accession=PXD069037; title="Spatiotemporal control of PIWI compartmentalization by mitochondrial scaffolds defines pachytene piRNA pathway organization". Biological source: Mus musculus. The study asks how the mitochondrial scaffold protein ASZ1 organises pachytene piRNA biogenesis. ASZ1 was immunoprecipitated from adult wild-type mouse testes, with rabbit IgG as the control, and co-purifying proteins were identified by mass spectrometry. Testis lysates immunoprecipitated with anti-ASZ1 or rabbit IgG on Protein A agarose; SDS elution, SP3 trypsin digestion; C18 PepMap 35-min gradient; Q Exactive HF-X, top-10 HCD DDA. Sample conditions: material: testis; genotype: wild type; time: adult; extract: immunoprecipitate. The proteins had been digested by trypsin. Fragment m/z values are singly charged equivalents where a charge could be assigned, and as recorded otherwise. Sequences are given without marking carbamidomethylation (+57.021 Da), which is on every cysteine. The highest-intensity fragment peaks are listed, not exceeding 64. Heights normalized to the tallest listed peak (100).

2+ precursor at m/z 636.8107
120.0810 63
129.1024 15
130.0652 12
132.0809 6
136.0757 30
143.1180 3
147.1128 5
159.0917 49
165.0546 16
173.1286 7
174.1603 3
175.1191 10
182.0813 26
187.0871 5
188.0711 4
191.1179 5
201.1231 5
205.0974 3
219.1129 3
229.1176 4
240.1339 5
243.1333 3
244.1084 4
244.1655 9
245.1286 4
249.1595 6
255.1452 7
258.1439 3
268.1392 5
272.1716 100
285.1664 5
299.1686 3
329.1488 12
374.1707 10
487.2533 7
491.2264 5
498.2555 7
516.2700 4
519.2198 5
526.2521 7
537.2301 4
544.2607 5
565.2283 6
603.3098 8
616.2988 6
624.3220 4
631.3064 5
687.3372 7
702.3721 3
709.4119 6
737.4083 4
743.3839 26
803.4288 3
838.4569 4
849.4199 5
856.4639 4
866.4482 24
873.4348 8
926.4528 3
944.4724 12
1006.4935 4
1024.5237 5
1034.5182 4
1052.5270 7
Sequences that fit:
  KEPFELEAFY (confidence 0.85)
  another sequence or form (confidence 0.15)
PTMs: none; Theoretical neutral mass: 1271.6074 Da; Error: -0.4 ppm; Intensity explained: 31%; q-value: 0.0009; Protein: Heat shock 70 kDa protein 4L (Hspa4l, P48722); Protein positions: 437-446; Species: Mus musculus; Neutral mass: 1271.607 Da; Specificity: one end was not made by the enzyme; Stretches of unproven order: K1-E2, P3-E5, L6-E7
Matched peaks: Imm-F (120.0810), Imm-Y (136.0757), y1 (182.0813), b2-H2O (240.1339), b2 (258.1439), y2 (329.1488), int. EPF (374.1707), int. PFEL (487.2533), a5 (603.3098), int. PFELE (616.2988), b5 (631.3064), int. PFELEA (687.3372), b7 (873.4348), b8-H2O (926.4528), b8 (944.4724)